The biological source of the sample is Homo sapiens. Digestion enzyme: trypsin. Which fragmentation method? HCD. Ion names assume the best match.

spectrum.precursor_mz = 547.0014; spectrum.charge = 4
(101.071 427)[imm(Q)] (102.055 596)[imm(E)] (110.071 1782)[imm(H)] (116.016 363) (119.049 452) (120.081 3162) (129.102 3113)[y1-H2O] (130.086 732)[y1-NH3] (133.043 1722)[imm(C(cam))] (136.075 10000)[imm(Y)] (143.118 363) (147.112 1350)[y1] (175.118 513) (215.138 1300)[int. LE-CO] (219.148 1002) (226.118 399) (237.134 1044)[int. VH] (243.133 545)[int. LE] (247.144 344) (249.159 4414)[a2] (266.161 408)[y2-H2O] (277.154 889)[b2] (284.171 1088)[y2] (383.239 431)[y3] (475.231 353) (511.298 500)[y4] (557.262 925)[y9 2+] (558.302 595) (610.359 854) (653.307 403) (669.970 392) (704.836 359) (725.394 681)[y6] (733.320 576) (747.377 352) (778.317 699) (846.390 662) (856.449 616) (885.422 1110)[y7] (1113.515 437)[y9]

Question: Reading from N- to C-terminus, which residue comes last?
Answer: Lysine, i.e. K.

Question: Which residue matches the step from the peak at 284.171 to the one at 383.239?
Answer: Measured gap 99.068 versus residue mass 99.068: a match to valine (V).

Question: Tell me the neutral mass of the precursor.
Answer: It comes to 2183.976 Da, via (m/z − 1.00728) × 4.

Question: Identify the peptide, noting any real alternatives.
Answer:
- YLETNKYC[+57.0215]PMC[+57.0215]DVQVHK - 0.99

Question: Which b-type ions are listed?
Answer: b2.

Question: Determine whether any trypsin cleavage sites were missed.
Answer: Yes; the enzyme missed 1, after K6.

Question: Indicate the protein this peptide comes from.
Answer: Polycomb group RING finger protein 2 (PCGF2, P35227), residues 46 to 62.

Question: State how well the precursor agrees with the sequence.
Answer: Theoretical m/z 547.0023; mass error -1.7 ppm.